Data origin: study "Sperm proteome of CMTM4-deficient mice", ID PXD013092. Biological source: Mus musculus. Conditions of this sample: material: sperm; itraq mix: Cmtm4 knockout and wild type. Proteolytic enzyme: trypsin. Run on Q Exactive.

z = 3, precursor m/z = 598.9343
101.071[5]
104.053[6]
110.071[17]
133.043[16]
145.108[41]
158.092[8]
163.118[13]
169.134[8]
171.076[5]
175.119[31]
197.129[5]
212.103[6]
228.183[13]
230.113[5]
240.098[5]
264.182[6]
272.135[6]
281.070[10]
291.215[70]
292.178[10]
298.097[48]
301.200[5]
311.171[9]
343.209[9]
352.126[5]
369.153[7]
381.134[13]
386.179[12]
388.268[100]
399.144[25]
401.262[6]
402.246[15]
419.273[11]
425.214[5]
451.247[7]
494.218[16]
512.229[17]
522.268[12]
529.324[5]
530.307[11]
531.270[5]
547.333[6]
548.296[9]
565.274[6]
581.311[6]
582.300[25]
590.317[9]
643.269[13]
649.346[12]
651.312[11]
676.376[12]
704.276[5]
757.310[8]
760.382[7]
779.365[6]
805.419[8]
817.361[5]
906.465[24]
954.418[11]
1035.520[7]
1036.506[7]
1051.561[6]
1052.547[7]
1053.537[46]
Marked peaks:
m/z 291.215: y1 +K(itraq4)
m/z 388.268: y2 +P
m/z 548.296: y3 +C(cam)
m/z 649.346: y4 +T
m/z 298.097: b2 +C(cam)H
m/z 399.144: b3 +T
m/z 512.229: b4 +I
m/z 643.269: b5 +M
m/z 757.310: b6 +N
m/z 531.270: y3-NH3
m/z 760.382: y5-NH3
m/z 381.134: b3-H2O
m/z 494.218: b4-H2O
m/z 133.043: a1
m/z 212.103: int. TQ-H2O
m/z 230.113: int. TQ
m/z 101.071: imm. Q
m/z 104.053: imm. M
m/z 110.071: imm. H
m/z 145.108: whole tag
Possible identities:
1. C(cam)HTIMNC(cam)TQTC(cam)PK(itraq4): firm
Modified residues: carbamidomethylation on C1, carbamidomethylation on C7, carbamidomethylation on C11 and an iTRAQ 4-plex tag on K13
Formula: C68[13C]3H119N22[15N]O23S4
Error: +0.4 ppm
Matched intensity: 50%
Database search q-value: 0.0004
From protein: Succinate dehydrogenase [ubiquinone] iron-sulfur subunit, mitochondrial (Sdhb, Q9CQA3)
Location: 245-257
Species: Mus musculus
Measured neutral mass: 1793.781 Da
Order not fixed by the main ion series: C1-H2, C7-Q9